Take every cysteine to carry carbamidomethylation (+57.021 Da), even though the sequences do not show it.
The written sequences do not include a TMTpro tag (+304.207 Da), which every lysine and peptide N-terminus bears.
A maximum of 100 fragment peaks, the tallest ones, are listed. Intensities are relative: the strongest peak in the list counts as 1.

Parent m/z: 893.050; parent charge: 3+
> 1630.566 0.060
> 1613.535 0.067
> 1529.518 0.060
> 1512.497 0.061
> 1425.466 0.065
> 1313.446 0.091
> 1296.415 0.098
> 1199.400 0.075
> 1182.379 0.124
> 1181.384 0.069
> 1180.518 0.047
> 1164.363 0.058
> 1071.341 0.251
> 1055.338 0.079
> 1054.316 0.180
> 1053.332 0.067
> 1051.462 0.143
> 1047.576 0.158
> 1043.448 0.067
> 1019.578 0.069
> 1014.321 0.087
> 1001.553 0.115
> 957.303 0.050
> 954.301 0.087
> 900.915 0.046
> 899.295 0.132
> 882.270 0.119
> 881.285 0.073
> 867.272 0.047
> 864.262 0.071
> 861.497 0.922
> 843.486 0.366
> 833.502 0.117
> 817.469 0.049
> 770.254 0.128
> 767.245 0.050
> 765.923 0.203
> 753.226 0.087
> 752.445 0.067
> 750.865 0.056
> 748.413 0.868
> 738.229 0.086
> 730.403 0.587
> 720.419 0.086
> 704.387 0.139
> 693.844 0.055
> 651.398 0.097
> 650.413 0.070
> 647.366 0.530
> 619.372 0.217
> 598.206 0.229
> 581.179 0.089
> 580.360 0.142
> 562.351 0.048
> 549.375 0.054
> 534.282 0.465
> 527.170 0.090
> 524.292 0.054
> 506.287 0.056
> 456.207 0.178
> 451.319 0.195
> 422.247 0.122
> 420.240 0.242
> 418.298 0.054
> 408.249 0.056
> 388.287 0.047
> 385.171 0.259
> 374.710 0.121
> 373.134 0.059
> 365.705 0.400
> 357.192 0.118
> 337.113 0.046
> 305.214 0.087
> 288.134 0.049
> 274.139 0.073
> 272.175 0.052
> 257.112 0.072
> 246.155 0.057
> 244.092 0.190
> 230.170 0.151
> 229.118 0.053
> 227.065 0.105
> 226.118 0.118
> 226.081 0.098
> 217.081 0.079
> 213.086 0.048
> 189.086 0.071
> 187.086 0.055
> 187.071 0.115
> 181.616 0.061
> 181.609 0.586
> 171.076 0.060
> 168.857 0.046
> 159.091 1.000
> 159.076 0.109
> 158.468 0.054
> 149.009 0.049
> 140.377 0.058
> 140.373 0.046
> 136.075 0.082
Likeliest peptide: DNLTLWTSENQGDEGDAGEGEN plus a sodium ion in place of a proton (+21.982 Da), site not determined
Match probability: 90%
Protein: 14-3-3 protein beta/alpha (YWHAB, P31946) | Protein positions: 225-246 | Organism: Homo sapiens | Precursor neutral mass: 2676.128 Da
Labelled peaks:
ion	m/z
EG-28 internal	159.08
immonium W	159.09
TS-18 internal	171.08
EG internal	187.07
TS internal	189.09
SE internal	217.08
y2-18	244.09
WT internal	288.13
intact tag	305.21
AGE[+21.9819]G internal	337.11
EGDA internal	373.13
b1	420.24
a2	506.29
y5	527.17
b2	534.28
y6-17	581.18
y6	598.21
a3	619.37
b3	647.37
a4	720.42
b4-18	730.40
b4	748.41
y8-17	753.23
y8	770.25
a5	833.50
b5-18	843.49
b5	861.50
y9-18	881.29
y9-17	882.27
y9	899.30
y10	1014.32
a6	1019.58
b6	1047.58
y11-18	1053.33
y11-17	1054.32
y11	1071.34
y12-18	1181.38
y12-17	1182.38
y12	1199.40
y13-17	1296.42
y13	1313.45
y14-17	1425.47
y15-17	1512.50
y15	1529.52
y16-17	1613.54
y16	1630.57

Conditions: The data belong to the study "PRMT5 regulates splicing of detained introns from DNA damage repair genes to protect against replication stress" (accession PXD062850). Biological source: Homo sapiens. Experimental condition: material: Merkel cell carcinoma cells. Proteolysis was carried out with trypsin. MS instrument: Orbitrap Eclipse | fragmentation: HCD.